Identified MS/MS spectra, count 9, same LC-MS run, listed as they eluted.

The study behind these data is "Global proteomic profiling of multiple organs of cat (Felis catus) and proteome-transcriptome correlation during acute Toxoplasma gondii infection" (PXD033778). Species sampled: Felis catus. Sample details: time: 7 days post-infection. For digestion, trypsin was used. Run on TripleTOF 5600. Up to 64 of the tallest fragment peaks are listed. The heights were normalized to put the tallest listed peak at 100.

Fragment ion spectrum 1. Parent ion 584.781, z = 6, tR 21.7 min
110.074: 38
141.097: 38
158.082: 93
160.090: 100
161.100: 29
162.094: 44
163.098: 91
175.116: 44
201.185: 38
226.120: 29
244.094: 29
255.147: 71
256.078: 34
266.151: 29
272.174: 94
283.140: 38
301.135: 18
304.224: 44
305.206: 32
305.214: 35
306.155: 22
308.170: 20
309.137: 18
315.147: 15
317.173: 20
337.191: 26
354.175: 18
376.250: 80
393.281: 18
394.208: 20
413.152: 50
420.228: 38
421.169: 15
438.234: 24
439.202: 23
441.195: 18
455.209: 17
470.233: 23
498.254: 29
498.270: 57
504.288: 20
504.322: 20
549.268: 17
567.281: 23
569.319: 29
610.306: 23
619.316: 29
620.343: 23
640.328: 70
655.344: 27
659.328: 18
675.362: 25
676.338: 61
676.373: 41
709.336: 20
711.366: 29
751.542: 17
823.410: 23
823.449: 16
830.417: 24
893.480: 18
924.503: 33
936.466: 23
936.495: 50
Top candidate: (itraq8)-AQDGPGQAEPPAATEAQGAGSENEPQAAAPEPR
Chance of being right: 90%
Modifications: an iTRAQ 8-plex tag on the N-terminus
Matched intensity: 31%
Cleavages seen: 8 of 32
Protein's organism: Felis catus
Neutral mass: 3502.642 Da
Peak labels: 175.116: y1, 255.147: y2-NH3, 266.151: internal-PPA, 272.174: y2, 283.140: internal-PGQ, 305.214: whole tag, 337.191: internal-PPAA, 376.250: b1, 420.228: y8^2, 438.234: internal-PPAAT, 498.270: y4, 567.281: internal-PPAATE, 659.328: b4-NH3, 711.366: y7, 830.417: b6, 936.495: y9

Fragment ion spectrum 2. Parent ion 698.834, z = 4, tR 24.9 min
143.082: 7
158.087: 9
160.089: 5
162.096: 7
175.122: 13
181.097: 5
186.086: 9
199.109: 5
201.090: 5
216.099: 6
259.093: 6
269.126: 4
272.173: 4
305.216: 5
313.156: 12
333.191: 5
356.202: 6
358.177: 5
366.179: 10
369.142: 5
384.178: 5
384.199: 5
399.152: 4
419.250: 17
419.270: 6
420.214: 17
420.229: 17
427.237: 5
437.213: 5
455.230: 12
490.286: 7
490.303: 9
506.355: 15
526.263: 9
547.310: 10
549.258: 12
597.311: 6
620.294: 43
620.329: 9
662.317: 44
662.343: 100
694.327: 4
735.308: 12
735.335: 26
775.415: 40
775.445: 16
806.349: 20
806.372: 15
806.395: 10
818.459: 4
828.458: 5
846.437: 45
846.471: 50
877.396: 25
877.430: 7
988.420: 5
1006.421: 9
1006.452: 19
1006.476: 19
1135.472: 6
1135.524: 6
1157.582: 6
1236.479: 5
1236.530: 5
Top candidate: (itraq8)-NAGDLAPTGGAAAANTEEAADAESGTR
Chance of being right: 99%
Modifications: an iTRAQ 8-plex tag on the N-terminus
Matched intensity: 54%
Cleavages seen: 17 of 26
Protein's organism: Felis catus
Neutral mass: 2791.307 Da
Peak labels: 143.082: internal-AA, 175.122: y1, 186.086: internal-AN, 216.099: internal-NT, 259.093: internal-EE, 333.191: y3, 419.250: b1, 420.214: y4, 490.286: b2, 547.310: b3, 549.258: y5, 620.294: y6, 662.343: b4, 694.327: prec-H2O^4, 735.335: y7, 775.415: b5, 806.372: y8, 818.459: a6, 828.458: b6-H2O, 846.471: b6, 877.396: y9, 988.420: y10-H2O, 1006.452: y10, 1135.472: y11, 1236.530: y12

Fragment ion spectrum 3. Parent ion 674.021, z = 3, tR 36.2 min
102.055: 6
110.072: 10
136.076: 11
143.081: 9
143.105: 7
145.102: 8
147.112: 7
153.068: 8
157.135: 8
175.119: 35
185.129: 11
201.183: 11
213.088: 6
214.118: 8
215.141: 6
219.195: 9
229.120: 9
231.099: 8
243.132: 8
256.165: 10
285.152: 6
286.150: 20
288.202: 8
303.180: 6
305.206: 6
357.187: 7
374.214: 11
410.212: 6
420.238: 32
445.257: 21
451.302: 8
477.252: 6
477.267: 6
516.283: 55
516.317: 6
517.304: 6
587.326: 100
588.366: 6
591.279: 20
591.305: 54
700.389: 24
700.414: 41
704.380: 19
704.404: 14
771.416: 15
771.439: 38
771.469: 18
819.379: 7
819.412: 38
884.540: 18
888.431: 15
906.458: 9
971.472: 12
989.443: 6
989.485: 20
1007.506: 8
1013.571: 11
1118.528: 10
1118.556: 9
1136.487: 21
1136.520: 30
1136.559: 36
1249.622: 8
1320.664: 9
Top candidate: (itraq8)-DGNLDSTELAIAAAAQR
Chance of being right: 99%
Modifications: an iTRAQ 8-plex tag on the N-terminus
Matched intensity: 69%
Cleavages seen: 16 of 16
Protein's organism: Felis catus
Neutral mass: 2019.041 Da
Peak labels: 102.055: imm(E), 143.081: internal-AA, 157.135: internal-LA-CO, 175.119: y1, 185.129: internal-LA, 213.088: internal-TE-H2O, 214.118: internal-AAA, 215.141: internal-EL-CO, 229.120: internal-LD, 231.099: internal-TE, 243.132: internal-EL, 256.165: internal-AIA, 286.150: y2-NH3, 303.180: y2, 357.187: y3-NH3, 374.214: y3, 420.238: b1, 445.257: y4, 477.267: b2, 516.283: y5, 587.326: y6, 591.305: b3, 700.414: y7, 704.380: b4, 771.439: y8, 819.412: b5, 884.540: y9, 888.431: b6-H2O, 906.458: b6, 989.485: b7-H2O, 1007.506: b7, 1013.571: y10, 1118.528: b8-H2O, 1136.520: b8, 1249.622: b9, 1320.664: b10

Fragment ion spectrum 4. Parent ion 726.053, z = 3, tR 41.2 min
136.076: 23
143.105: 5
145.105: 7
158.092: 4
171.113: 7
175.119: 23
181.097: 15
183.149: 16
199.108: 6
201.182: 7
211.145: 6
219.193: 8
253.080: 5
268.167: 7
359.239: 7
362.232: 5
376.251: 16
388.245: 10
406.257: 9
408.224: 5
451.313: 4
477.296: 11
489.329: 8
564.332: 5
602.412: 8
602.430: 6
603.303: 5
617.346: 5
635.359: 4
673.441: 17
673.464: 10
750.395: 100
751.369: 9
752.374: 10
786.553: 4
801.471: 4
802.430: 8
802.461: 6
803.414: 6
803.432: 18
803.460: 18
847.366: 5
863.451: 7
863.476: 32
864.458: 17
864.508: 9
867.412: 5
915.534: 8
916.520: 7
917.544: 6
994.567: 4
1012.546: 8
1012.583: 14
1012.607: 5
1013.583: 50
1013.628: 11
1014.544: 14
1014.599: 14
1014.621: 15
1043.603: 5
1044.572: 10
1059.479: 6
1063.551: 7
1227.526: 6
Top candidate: (itraq8)-ALLALYPAPDEDEAVER
Chance of being right: 99%
Modifications: an iTRAQ 8-plex tag on the N-terminus
Matched intensity: 16%
Cleavages seen: 10 of 16
Protein's organism: Felis catus
Neutral mass: 2175.137 Da
Peak labels: 136.076: imm(Y), 158.092: y1-NH3, 175.119: y1, 376.251: b1, 489.329: b2, 602.412: b3, 603.303: y5, 673.464: b4, 786.553: b5, 847.366: y7, 1059.479: y9, 1227.526: y11

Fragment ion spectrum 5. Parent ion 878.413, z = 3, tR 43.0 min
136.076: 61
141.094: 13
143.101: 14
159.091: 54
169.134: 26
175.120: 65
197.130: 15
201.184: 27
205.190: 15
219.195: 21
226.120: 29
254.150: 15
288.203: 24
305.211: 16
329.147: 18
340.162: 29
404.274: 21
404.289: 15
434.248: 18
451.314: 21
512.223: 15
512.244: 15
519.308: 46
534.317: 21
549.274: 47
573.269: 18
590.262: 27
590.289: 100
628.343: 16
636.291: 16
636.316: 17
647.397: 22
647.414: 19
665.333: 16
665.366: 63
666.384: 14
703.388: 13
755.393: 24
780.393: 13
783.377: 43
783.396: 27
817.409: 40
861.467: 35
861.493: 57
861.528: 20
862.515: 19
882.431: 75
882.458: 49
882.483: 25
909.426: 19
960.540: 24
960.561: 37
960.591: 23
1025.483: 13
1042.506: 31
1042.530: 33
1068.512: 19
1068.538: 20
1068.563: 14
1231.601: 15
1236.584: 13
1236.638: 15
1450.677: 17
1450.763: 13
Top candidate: (itraq8)-EDSFVWYMDNPQNLPSGSSR
Chance of being right: 99%
Modifications: an iTRAQ 8-plex tag on the N-terminus
Matched intensity: 40%
Cleavages seen: 12 of 19
Protein's organism: Felis catus
Neutral mass: 2632.217 Da
Peak labels: 136.076: imm(Y), 159.091: imm(W), 175.120: y1, 305.211: whole tag, 329.147: internal-PSGS, 340.162: internal-NPQ, 434.248: b1, 549.274: b2, 573.269: y6-NH3, 590.289: y6, 636.291: y12^2, 636.316: b3, 755.393: a4, 783.377: b4, 817.409: y8, 882.458: b5, 1025.483: y10-NH3, 1042.530: y10, 1068.538: b6, 1231.601: b7

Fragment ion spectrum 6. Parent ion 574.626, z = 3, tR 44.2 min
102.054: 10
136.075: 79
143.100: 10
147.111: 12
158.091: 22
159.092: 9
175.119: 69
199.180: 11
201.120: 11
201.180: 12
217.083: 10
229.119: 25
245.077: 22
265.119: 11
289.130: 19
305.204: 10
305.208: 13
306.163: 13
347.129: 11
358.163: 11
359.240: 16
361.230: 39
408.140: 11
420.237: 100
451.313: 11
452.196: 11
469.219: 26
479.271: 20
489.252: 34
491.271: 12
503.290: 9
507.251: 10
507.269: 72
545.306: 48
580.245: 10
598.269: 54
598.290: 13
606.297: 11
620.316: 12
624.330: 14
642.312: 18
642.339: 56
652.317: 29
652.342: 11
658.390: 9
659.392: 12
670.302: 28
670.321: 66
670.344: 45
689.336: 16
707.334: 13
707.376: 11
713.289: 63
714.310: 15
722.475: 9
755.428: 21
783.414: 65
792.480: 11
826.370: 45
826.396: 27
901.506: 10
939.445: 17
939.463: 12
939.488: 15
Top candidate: (itraq8)-DSYLILDEYMR
Chance of being right: 99%
Modifications: an iTRAQ 8-plex tag on the N-terminus
Matched intensity: 60%
Cleavages seen: 10 of 10
Protein's organism: Felis catus
Neutral mass: 1720.856 Da
Peak labels: 102.054: imm(E), 136.075: imm(Y), 158.091: y1-NH3, 175.119: y1, 217.083: internal-DE-CO, 229.119: internal-LD, 245.077: internal-DE, 289.130: y2-NH3, 306.163: y2, 408.140: internal-DEY, 420.237: b1, 452.196: y3-NH3, 469.219: y3, 479.271: a2, 489.252: b2-H2O, 507.269: b2, 580.245: y4-H2O, 598.269: y4, 642.339: a3, 652.317: b3-H2O, 670.344: b3, 713.289: y5, 783.414: b4, 826.370: y6, 939.463: y7

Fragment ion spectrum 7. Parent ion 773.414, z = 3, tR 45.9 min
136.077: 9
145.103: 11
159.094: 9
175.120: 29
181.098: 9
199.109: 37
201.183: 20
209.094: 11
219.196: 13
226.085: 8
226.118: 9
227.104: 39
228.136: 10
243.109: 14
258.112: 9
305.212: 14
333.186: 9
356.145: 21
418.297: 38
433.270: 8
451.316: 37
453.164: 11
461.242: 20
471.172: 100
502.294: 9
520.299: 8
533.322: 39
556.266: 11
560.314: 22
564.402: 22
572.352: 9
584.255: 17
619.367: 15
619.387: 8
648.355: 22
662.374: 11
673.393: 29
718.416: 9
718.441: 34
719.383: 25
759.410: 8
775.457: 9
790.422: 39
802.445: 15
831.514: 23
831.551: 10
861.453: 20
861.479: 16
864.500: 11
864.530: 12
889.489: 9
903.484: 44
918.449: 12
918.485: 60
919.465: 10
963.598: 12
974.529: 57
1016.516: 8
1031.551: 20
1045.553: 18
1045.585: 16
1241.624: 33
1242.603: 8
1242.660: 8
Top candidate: (itraq8)-LNDAAAGLNQAATELVQASR as its M+1 isotope
Chance of being right: 90%
Modifications: an iTRAQ 8-plex tag on the N-terminus
Matched intensity: 25%
Cleavages seen: 11 of 19
Neutral mass: 2317.220 Da (M+1 peak)
Peak labels: 175.120: y1, 305.212: whole tag, 333.186: y3, 418.297: b1, 461.242: y4, 560.314: y5, 619.367: a3, 673.393: y6, 718.416: b4, 802.445: y7, 903.484: y8, 974.529: y9, 1045.553: y10
Probably co-isolated: (itraq8)-NTVVLFVPQQEAWVVER/3 at m/z 773.42, with 502.294: y4, 520.299: b2, 718.441: b4, 759.410: y6, 1016.516: y8, 1241.624: y10

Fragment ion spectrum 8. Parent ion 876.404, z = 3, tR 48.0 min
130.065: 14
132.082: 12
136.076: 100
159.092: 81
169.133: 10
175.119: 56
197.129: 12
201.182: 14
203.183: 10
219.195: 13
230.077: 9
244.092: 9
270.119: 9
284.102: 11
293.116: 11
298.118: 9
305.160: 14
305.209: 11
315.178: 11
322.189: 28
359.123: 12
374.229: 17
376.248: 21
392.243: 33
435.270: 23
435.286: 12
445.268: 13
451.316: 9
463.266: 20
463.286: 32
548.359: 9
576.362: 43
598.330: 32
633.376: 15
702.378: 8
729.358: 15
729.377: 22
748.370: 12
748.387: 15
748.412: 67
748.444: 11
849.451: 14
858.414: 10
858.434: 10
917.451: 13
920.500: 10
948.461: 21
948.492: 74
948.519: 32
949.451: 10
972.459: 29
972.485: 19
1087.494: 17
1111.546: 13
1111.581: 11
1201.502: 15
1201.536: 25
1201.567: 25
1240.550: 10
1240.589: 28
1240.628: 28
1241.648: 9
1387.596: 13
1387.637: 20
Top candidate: (itraq8)-SALGDEAYEWNDNEMYLFR
Chance of being right: 99%
Modifications: an iTRAQ 8-plex tag on the N-terminus
Matched intensity: 61%
Cleavages seen: 17 of 18
Neutral mass: 2626.190 Da
Peak labels: 136.076: imm(Y), 159.092: imm(W), 175.119: y1, 230.077: internal-ND, 244.092: internal-NE, 305.160: y2-NH3, 305.209: whole tag, 322.189: y2, 392.243: b1, 435.270: y3, 435.286: a2, 445.268: b2-H2O, 463.286: b2, 576.362: b3, 598.330: y4, 633.376: b4, 729.377: y5, 748.412: b5, 858.414: y6, 920.500: a7, 948.492: b7, 972.459: y7, 1087.494: y8, 1111.546: b8, 1201.536: y9, 1240.589: b9, 1387.596: y10

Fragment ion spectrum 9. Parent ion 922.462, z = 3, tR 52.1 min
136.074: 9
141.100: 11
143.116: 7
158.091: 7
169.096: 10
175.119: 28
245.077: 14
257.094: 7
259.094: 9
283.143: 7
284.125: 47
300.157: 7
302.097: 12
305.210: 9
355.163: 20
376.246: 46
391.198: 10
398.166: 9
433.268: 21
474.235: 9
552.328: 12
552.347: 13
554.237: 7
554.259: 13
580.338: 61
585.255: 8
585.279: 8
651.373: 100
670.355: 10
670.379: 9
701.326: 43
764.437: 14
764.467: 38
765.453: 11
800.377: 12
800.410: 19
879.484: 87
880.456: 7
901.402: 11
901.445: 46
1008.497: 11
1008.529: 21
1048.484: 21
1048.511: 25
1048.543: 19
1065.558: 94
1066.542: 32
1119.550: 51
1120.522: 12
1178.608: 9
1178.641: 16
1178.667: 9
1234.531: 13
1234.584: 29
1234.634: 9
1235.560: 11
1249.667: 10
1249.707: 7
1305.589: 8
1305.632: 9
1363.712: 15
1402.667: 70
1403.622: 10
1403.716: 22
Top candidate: (itraq8)-AGFALDEGLANPADAFTVFYSER
Chance of being right: 99%
Modifications: an iTRAQ 8-plex tag on the N-terminus
Matched intensity: 73%
Cleavages seen: 20 of 22
Protein's organism: Felis catus
Neutral mass: 2764.364 Da
Peak labels: 136.074: imm(Y), 158.091: y1-NH3, 169.096: internal-PA, 175.119: y1, 245.077: internal-DE, 283.143: internal-ANP, 284.125: internal-PAD, 300.157: internal-ALD, 302.097: internal-DEG, 305.210: whole tag, 355.163: internal-PADA, 376.246: b1, 391.198: y3, 398.166: internal-NPAD, 433.268: b2, 552.347: a3, 554.259: y4, 580.338: b3, 651.373: b4, 701.326: y5, 764.467: b5, 879.484: b6, 901.445: y7, 1008.529: b7, 1048.511: y8, 1065.558: b8, 1119.550: y9, 1178.641: b9, 1234.584: y10, 1249.667: b10, 1305.632: y11, 1363.712: b11, 1402.667: y12